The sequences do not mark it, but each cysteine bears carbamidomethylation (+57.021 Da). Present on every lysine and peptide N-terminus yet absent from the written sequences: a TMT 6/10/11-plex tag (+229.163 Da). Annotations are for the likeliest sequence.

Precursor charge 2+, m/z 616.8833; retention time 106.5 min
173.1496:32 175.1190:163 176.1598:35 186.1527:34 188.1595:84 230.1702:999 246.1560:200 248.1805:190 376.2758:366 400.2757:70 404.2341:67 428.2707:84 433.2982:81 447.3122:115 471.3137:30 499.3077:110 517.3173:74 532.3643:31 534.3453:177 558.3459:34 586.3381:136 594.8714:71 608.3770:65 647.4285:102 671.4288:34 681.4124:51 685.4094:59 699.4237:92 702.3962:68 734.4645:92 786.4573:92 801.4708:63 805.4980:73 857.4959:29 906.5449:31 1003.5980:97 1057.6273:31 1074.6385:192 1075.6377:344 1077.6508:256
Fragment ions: 376.2758: y1 +K; 447.3122: y2 +A; 534.3453: y3 +S; 647.4285: y4 +I; 734.4645: y5 +S; 805.4980: y6 +A; 906.5449: y7 +T; 428.2707: b2 +PT; 499.3077: b3 +A; 586.3381: b4 +S; 699.4237: b5 +I; 786.4573: b6 +S; 857.4959: b7 +A; 517.3173: y3-NH3; 681.4124: b5-H2O; 400.2757: a2; 471.3137: a3; 558.3459: a4; 671.4288: a5; 608.3770: p-NH3(2+); 230.1702: tag ion
Best candidate: PTASISAK
Conf.: very strong, 99%
Alternatives: none
Mods: only the fixed ones | Elemental formula: C49[13C]8H99N11[15N]2O16 | Calculated monoisotopic mass: 1231.7542 Da | Precursor error: -1.7 ppm | Cleavages seen: 7 of 7 | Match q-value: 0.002 | Source protein: Non-selective voltage-gated ion channel VDAC2 (VDAC2, P45880) | Protein positions: 240-247 | Protein's organism: Homo sapiens

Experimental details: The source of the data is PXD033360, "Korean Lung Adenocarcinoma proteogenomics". Material from Homo sapiens was analysed. Sample details: material: lung tissue; clinical group: never-smoker lung adenocarcinoma without EGFR or ALK alteration; extract: tryptic peptides, high-pH reversed-phase fraction, global proteome; fraction: 10. Protein cleavage by trypsin. The mass spectrometer used was Q Exactive, with HCD as the fragmentation method.